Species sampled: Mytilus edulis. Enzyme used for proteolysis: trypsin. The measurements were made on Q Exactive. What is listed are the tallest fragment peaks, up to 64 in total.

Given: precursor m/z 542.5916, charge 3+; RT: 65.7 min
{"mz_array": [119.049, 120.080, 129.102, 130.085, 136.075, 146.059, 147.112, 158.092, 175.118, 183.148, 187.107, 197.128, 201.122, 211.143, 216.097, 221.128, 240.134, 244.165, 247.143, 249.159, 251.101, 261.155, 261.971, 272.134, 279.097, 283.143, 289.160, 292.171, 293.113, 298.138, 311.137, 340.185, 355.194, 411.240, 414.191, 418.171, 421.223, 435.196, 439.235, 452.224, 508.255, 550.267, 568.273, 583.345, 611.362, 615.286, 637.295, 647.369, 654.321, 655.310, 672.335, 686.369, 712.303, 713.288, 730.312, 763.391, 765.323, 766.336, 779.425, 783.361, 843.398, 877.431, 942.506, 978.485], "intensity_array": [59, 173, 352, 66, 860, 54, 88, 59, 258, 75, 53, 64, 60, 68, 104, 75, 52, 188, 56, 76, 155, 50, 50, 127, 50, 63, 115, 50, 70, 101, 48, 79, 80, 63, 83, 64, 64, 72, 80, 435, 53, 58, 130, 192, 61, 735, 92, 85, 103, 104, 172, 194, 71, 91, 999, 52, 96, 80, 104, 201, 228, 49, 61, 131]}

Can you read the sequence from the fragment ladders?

A neutral mass of 1624.753 Da follows from the precursor at m/z 542.5916 with charge 3+.

y series read C-terminus first; origin at water plus a proton (19.018):
y1 175.118: +156.100 = R
y2 289.160: +114.042 = N
y3 452.224: +163.064 = Y
y4 615.286: +163.062 = Y
y5 730.312: +115.026 = D
y6 843.398: +113.086 = L/I
What is left from the last y ion to MH+: 782.36 = residues left unassigned

b series from the N-terminal end, starting value H+ (1.007):
b(n) 439.235: +438.228 = residues left unassigned
b(n) 568.273: +129.038 = E
b(n) 655.310: +87.037 = S
b(n) 783.361: +128.051 = Q

So far the sequence reads (438.228 Da)ESQLDYYNR, with masses in place of the unread parts. Mass does not tell L from I, so L stands for either.

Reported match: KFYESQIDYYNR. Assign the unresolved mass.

438.228 Da is KFY, whose residues add up to 438.227.
Total: 1624.752 Da calculated, 1624.753 Da from the precursor.

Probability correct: 99%
Annotation:
| m/z | ion |
|---|---|
| 120.08 | immonium F |
| 136.08 | immonium Y |
| 158.09 | y(1)-NH3 |
| 175.12 | y(1) |
| 216.10 | internal SQ |
| 251.10 | internal DY-CO |
| 272.13 | y(2)-NH3 |
| 279.10 | internal DY |
| 283.14 | internal FY-CO |
| 289.16 | y(2) |
| 293.11 | internal YE |
| 311.14 | internal FY |
| 411.24 | a(3) |
| 421.22 | b(3)-H2O |
| 435.20 | y(3)-NH3 |
| 439.24 | b(3) |
| 452.22 | y(3) |
| 550.27 | b(4)-H2O |
| 568.27 | b(4) |
| 615.29 | y(4) |
| 637.30 | b(5)-H2O |
| 655.31 | b(5) |
| 712.30 | y(5)-H2O |
| 713.29 | y(5)-NH3 |
| 730.31 | y(5) |
| 766.34 | b(6)-NH3 |
| 783.36 | b(6) |
| 843.40 | y(6) |